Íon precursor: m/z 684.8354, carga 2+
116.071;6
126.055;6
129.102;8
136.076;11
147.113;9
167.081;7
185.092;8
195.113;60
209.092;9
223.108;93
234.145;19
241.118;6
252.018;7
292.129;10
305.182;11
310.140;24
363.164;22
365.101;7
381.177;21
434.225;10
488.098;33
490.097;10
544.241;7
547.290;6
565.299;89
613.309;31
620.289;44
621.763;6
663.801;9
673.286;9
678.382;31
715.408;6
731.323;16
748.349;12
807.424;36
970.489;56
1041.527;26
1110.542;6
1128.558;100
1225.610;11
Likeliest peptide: (ac)-TPSAYELPYGTK
Confidence: high
Molecular formula: C63H93N13O21; Bonds covered: 9 of 11; Measured neutral mass: 1367.656 Da
Peak labels:
116.071;6 <a1>
126.055;6 <?>
129.102;8 <y1-H2O>
136.076;11 <imm(Y)>
147.113;9 <y1>
167.081;7 <internal-PS-H2O>
185.092;8 <internal-PS>
195.113;60 <?>
209.092;9 <?>
223.108;93 <b2-H2O>
234.145;19 <?>
241.118;6 <b2>
252.018;7 <?>
292.129;10 <?>
305.182;11 <y3>
310.140;24 <b3-H2O>
363.164;22 <?>
365.101;7 <?>
381.177;21 <b4-H2O>
434.225;10 <?>
488.098;33 <?>
490.097;10 <?>
544.241;7 <b5-H2O>
547.290;6 <y5-H2O>
565.299;89 <y5>
613.309;31 <y11(2+)>
620.289;44 <?>
621.763;6 <?>
663.801;9 <?>
673.286;9 <b6-H2O>
678.382;31 <y6>
715.408;6 <?>
731.323;16 <?>
748.349;12 <?>
807.424;36 <y7>
970.489;56 <y8>
1041.527;26 <y9>
1110.542;6 <y10-H2O>
1128.558;100 <y10>
1225.610;11 <y11>

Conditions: The sample was sourced from Homo sapiens. The digesting enzyme was trypsin. Peptides were fragmented with HCD.